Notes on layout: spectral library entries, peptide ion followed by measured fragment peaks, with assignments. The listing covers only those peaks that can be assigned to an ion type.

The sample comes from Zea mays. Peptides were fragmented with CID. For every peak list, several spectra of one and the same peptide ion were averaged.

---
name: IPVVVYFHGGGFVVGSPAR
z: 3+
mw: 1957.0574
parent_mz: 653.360
peaks:
  - {m_z: 296.192, relInt: 11, ann: "int. PVV"}
  - {m_z: 310.208, relInt: 8, ann: "b3"}
  - {m_z: 409.275, relInt: 11, ann: "b4"}
  - {m_z: 487.254, relInt: 35, ann: "y5"}
  - {m_z: 570.789, relInt: 20, ann: "y12^2"}
  - {m_z: 586.322, relInt: 40, ann: "y6"}
  - {m_z: 615.656, relInt: 100, ann: "y18^3"}
  - {m_z: 637.331, relInt: 9, ann: "b12^2"}
  - {m_z: 644.324, relInt: 13, ann: "y13^2"}
  - {m_z: 685.389, relInt: 18, ann: "y7"}
  - {m_z: 686.862, relInt: 11, ann: "b13^2"}
  - {m_z: 725.854, relInt: 21, ann: "y14^2"}
  - {m_z: 775.388, relInt: 40, ann: "y15^2"}
  - {m_z: 824.922, relInt: 70, ann: "y16^2"}
  - {m_z: 874.455, relInt: 48, ann: "y17^2"}
  - {m_z: 889.476, relInt: 9, ann: "y9"}
  - {m_z: 922.982, relInt: 39, ann: "y18^2"}
  - {m_z: 946.498, relInt: 13, ann: "y10"}
  - {m_z: 1003.519, relInt: 32, ann: "y11"}
  - {m_z: 1140.581, relInt: 11, ann: "y12"}
Reliability: 0.99

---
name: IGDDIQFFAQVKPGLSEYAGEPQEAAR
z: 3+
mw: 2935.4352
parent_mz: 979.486
peaks:
  - {m_z: 200.101, relInt: 17, ann: "int. AQ"}
  - {m_z: 242.147, relInt: 11, ann: "int. IQ"}
  - {m_z: 248.136, relInt: 11, ann: "int. QF-28"}
  - {m_z: 268.163, relInt: 8, ann: "int. PGL"}
  - {m_z: 276.133, relInt: 11, ann: "int. QF"}
  - {m_z: 286.139, relInt: 24, ann: "b3"}
  - {m_z: 288.081, relInt: 30, ann: "int. GDD"}
  - {m_z: 295.142, relInt: 16, ann: "int. FF"}
  - {m_z: 317.191, relInt: 15, ann: "y3"}
  - {m_z: 347.170, relInt: 43, ann: "int. FAQ"}
  - {m_z: 357.172, relInt: 13, ann: "int. DIQ"}
  - {m_z: 373.169, relInt: 28, ann: "a4"}
  - {m_z: 401.163, relInt: 100, ann: "b4"}
  - {m_z: 423.200, relInt: 12, ann: "int. QFF"}
  - {m_z: 486.253, relInt: 48, ann: "a5"}
  - {m_z: 514.247, relInt: 27, ann: "b5"}
  - {m_z: 642.305, relInt: 29, ann: "b6"}
  - {m_z: 671.342, relInt: 72, ann: "y6"}
  - {m_z: 787.869, relInt: 29, ann: "y15^2"}
  - {m_z: 851.917, relInt: 31, ann: "y16^2"}
  - {m_z: 857.403, relInt: 37, ann: "y8"}
  - {m_z: 901.454, relInt: 14, ann: "y17^2"}
  - {m_z: 928.441, relInt: 30, ann: "y9"}
  - {m_z: 936.438, relInt: 13, ann: "b8"}
  - {m_z: 965.486, relInt: 10, ann: "y18^2"}
  - {m_z: 1000.999, relInt: 14, ann: "y19^2"}
  - {m_z: 1074.532, relInt: 20, ann: "y20^2"}
  - {m_z: 1091.505, relInt: 19, ann: "y10"}
  - {m_z: 1148.066, relInt: 15, ann: "y21^2"}
  - {m_z: 1212.092, relInt: 15, ann: "y22^2"}
  - {m_z: 1307.578, relInt: 12, ann: "y12"}
  - {m_z: 1574.738, relInt: 30, ann: "y15"}
Reliability: 0.99

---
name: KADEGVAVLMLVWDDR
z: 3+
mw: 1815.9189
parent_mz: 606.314
peaks:
  - {m_z: 290.143, relInt: 10, ann: "y2"}
  - {m_z: 385.697, relInt: 6, ann: "b8^2"}
  - {m_z: 405.163, relInt: 11, ann: "y3"}
  - {m_z: 442.238, relInt: 12, ann: "b9^2"}
  - {m_z: 444.196, relInt: 3, ann: "b4"}
  - {m_z: 572.297, relInt: 6, ann: "a6"}
  - {m_z: 582.284, relInt: 8, ann: "b6-18"}
  - {m_z: 591.243, relInt: 89, ann: "y4"}
  - {m_z: 600.287, relInt: 25, ann: "b6"}
  - {m_z: 643.325, relInt: 14, ann: "a7"}
  - {m_z: 671.327, relInt: 52, ann: "b7"}
  - {m_z: 690.310, relInt: 100, ann: "y5"}
  - {m_z: 770.393, relInt: 80, ann: "b8"}
  - {m_z: 803.390, relInt: 68, ann: "y6"}
  - {m_z: 855.481, relInt: 4, ann: "a9"}
  - {m_z: 883.475, relInt: 82, ann: "b9"}
  - {m_z: 934.432, relInt: 43, ann: "y7"}
  - {m_z: 1014.509, relInt: 28, ann: "b10"}
  - {m_z: 1047.506, relInt: 18, ann: "y8"}
Reliability: 0.99